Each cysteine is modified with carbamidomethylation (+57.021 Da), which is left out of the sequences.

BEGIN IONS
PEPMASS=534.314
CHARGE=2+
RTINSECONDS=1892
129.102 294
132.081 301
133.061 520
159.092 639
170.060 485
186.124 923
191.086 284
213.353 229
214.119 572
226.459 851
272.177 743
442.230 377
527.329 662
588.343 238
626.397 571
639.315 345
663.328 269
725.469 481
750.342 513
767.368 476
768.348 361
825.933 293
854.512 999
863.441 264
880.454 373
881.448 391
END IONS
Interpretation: NVEVVGVPVR
Probability: 0.90
Other possibilities: -
Formula: C47H82N14O14; Calculated monoisotopic mass: 1066.6135 Da; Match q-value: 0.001; Order not fixed by the main ion series: N1-V2, G6-R10
Marked peaks:
- y8, 854.512
- a2, 186.124
- y5, 527.329
- b2, 214.119
- y6, 626.397
- y7, 725.469
- b4, 442.230

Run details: Sample conditions: organism: Mycobacterium smegmatis; material: cell lysate immunoprecipitate; treatment: anti-FLAG pull-down; time: 12 h growth. The protein sample was treated with trypsin for digestion. Instrument: orbitrap (fragmentation by HCD).